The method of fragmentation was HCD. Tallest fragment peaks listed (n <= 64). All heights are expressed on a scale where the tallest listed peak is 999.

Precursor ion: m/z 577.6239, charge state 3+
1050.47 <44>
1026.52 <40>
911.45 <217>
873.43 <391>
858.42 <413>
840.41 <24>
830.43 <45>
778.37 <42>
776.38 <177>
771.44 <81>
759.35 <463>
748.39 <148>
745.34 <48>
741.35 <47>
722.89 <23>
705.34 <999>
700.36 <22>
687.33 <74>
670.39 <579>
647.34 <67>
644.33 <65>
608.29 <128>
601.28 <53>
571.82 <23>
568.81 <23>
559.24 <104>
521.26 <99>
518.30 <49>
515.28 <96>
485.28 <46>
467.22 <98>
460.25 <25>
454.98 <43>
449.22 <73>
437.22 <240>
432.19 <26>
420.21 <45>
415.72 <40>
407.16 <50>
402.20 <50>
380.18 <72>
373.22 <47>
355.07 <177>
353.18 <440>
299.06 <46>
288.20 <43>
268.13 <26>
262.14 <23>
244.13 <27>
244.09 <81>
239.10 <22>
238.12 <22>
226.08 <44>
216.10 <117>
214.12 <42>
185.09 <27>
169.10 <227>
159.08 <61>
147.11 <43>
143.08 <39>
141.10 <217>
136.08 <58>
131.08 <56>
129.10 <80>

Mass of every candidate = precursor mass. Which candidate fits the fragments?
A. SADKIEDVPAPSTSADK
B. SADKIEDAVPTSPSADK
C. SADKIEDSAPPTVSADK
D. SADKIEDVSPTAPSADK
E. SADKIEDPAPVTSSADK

A: SADKIEDVPAPSTSADK. Count the b and y ions that match: 18 for A, 12 for B, 9 for C, 12 for D and 10 for E.

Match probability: 0.99
Labelled peaks: 705.34 is y(7) | 759.35 is b(7) | 353.18 is y(7)²⁺ | 858.42 is b(8) | 873.43 is y(9) | 437.22 is y(9)²⁺ | 169.10 is int. PA | 141.10 is int. PA-CO | 776.38 is y(8) | 608.29 is y(6) | 559.24 is int. PSTSAD | 521.26 is y(5) | 515.28 is b(5) | 129.10 is y(1)-H2O | 687.33 is y(7)-H2O | 380.18 is b(7)²⁺ | 644.33 is b(6) | 159.08 is b(2) | 131.08 is a(2) | 402.20 is b(4) | 741.35 is b(7)-H2O | 420.21 is y(4) | 830.43 is a(8) | 147.11 is y(1) | 778.37 is y(15)-NH3²⁺ | 1026.52 is b(10) | 185.09 is int. PS | 244.13 is y(2)-H2O | 840.41 is b(8)-H2O | 262.14 is y(2)